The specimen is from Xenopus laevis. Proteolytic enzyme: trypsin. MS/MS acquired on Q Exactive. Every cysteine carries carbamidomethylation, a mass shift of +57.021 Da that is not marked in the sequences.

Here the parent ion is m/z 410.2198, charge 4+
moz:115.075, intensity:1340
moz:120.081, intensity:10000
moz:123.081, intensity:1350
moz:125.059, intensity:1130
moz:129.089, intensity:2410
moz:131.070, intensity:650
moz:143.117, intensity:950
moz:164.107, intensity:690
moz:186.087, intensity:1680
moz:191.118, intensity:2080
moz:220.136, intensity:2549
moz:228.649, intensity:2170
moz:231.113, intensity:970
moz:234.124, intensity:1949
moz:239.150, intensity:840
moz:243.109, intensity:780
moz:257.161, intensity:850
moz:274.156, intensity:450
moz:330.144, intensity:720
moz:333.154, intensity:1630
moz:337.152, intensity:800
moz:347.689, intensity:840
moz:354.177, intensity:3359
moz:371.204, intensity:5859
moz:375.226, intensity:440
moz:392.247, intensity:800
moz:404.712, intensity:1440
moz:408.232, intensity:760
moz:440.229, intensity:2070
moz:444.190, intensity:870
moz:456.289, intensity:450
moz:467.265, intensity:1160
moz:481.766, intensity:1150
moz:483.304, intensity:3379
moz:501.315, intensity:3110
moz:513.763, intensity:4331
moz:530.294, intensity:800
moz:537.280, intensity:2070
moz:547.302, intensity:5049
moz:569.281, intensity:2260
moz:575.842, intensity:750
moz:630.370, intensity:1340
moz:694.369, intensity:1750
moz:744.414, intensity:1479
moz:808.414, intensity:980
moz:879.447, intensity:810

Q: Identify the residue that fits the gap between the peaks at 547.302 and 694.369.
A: The two peaks differ by 147.067; this matches phenylalanine (F), residue mass 147.068.

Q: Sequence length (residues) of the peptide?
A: Residues: 13.

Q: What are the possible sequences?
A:
#1 KQNIQFANFPM(ox)RK, 0.99

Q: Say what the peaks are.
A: 547.302 [y4] | 274.156 [y4^2] | 694.369 [y5] | 347.689 [y5^2] | 808.414 [y6] | 404.712 [y6^2] | 879.447 [y7] | 440.229 [y7^2] | 513.763 [y8^2] | 257.161 [b2] | 371.204 [b3] | 483.304 [y4-CH4SO] | 630.370 [y5-CH4SO] | 744.414 [y6-CH4SO] | 408.232 [y7-CH4SO^2] | 481.766 [y8-CH4SO^2] | 569.281 [y9-NH3^2] | 239.150 [b2-H2O] | 120.081 [b2-H2O^2] | 354.177 [b3-NH3] | 467.265 [b4-NH3] | 537.280 [b9-H2O^2] | 186.087 [internal-AN] | 243.109 [internal-QN] | 333.154 [internal-FAN]

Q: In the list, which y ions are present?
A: y4, y5, y6, y7 and y8.

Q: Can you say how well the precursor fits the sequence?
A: Theoretical m/z = 410.2200, thus error = -0.4 ppm.

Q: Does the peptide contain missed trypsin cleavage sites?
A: Total missed: 2 (after K1 and R12).

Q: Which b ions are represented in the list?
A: b2 and b3.